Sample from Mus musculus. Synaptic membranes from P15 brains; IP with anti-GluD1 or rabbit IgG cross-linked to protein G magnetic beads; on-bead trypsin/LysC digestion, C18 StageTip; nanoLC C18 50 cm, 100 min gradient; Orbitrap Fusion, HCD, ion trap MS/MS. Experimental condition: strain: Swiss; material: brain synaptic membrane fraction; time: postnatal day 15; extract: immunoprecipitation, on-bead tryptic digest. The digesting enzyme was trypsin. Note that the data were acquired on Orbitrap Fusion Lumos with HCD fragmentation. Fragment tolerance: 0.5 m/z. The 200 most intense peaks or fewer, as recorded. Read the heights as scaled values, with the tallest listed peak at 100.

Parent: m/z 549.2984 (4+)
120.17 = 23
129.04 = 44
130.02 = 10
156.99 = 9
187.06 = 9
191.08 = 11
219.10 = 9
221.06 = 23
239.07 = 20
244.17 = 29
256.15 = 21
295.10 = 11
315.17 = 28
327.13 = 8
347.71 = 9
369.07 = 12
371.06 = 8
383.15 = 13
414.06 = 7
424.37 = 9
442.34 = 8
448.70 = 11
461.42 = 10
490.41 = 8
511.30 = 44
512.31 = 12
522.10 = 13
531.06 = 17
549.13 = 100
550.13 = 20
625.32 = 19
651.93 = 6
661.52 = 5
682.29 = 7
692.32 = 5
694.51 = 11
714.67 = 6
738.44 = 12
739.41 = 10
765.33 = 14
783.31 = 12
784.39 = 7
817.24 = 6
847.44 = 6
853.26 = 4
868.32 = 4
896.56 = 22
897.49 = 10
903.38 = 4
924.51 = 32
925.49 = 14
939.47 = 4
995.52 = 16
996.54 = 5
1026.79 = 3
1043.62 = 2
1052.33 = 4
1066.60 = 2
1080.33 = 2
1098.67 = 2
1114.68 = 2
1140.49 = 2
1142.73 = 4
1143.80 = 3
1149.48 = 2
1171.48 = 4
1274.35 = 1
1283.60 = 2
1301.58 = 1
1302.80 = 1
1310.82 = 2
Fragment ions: 244.17 [y2] | 315.17 [y3] | 511.30 [y5] | 256.15 [y5^2] | 625.32 [y6] | 738.44 [y7] | 924.51 [y9] | 995.52 [y10] | 1142.73 [y11] | 156.99 [b2] | 424.37 [b5] | 682.29 [b7] | 868.32 [b9] | 939.47 [b10] | 129.04 [a2 or y1-18] | 120.17 [F immonium] | 512.31 [y5 iso1] | 925.49 [y9 iso1] | 996.54 [y10 iso1] | 1143.80 [y11 iso1]
Matches:
- GVPVAEEVSALFAGELNPVAPK 0.99
Theoretical neutral mass: 2193.1681 Da | Error: -1.7 ppm | Matched intensity: 41% | Bond coverage: 13 of 21 | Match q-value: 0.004 | Protein match: AP-3 complex subunit delta-1 (Ap3d1, O54774) | Species: Mus musculus | Order not shown by the fragments: G1-V2, P3-A5, V8-S9, G14-E15, P18-V19, P21-K22